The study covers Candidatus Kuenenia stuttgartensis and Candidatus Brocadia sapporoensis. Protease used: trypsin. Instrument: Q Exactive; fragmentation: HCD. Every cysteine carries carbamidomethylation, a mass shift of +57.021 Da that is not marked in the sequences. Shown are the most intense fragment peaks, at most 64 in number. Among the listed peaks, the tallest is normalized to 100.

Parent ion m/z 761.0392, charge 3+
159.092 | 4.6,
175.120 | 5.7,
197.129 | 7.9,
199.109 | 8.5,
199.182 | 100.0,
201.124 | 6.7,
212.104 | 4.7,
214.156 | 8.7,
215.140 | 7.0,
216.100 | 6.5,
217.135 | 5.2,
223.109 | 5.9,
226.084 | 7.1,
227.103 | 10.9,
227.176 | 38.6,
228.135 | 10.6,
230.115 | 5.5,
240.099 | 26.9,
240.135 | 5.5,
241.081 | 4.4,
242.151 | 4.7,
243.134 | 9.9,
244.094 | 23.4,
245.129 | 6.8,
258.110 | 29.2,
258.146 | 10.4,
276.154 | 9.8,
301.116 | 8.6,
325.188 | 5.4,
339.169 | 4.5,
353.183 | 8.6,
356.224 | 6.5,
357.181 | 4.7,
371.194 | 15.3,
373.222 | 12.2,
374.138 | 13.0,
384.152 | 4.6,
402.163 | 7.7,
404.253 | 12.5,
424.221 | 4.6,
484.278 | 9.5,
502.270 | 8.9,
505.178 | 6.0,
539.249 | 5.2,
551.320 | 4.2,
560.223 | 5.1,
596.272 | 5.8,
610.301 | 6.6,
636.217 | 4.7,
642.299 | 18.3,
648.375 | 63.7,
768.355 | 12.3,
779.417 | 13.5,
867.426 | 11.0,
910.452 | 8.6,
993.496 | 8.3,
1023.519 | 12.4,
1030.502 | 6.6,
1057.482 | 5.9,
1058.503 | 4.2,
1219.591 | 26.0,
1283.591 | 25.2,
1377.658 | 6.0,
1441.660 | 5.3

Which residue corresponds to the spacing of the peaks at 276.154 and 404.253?
Peak-to-peak difference 128.099; matches lysine (K), residue mass 128.095.

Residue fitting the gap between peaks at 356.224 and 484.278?
A difference of 128.054 is observed; it matches glutamine (Q), residue mass 128.059.

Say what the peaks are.
276.15 -> y2 +EK, 404.25 -> y3 +K, 551.32 -> y4 +F, 648.38 -> y5 +P, 779.42 -> y6 +M, 910.45 -> y7 +M, 1283.59 -> y10 +PEM(+15.99), 642.30 -> y10^2, 1441.66 -> y12 +GT, 227.18 -> b2 +II, 356.22 -> b3 +E, 484.28 -> b4 +Q, 258.15 -> y2-H2O, 993.50 -> y8-CH4SO, 1219.59 -> y10-CH4SO, 610.30 -> y10-CH4SO^2, 1377.66 -> y12-CH4SO, 199.18 -> a2, 199.11 -> internal TP, 214.16 -> internal QI-CO, 215.14 -> internal IE-CO, 216.10 -> internal NE-CO, 217.14 -> internal PF-CO, 226.08 -> internal NE-H2O, 227.10 -> internal PE, 228.14 -> internal IN, 230.12 -> internal EQ-CO, 240.10 -> internal EQ-H2O, 242.15 -> internal QI, 243.13 -> internal IE, 244.09 -> internal NE, 245.13 -> internal PF, 258.11 -> internal EQ, 301.12 -> internal NEG, 339.17 -> internal INE-H2O, 353.18 -> internal IEQ-H2O, 357.18 -> internal INE, 371.19 -> internal IEQ, 373.22 -> internal PFK, 374.14 -> internal PEM(+15.99), 402.16 -> internal NEGT, 502.27 -> internal PFKE, 505.18 -> internal PEM(+15.99)M

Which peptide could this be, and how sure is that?
IIEQINEGTPEM(+15.99)MMPFKEK
Conf.: fairly high
Not ruled out: IIEQINEGTPEMM(+15.99)MPFKEK [very low]
Too few site-determining ions to place the modification firmly.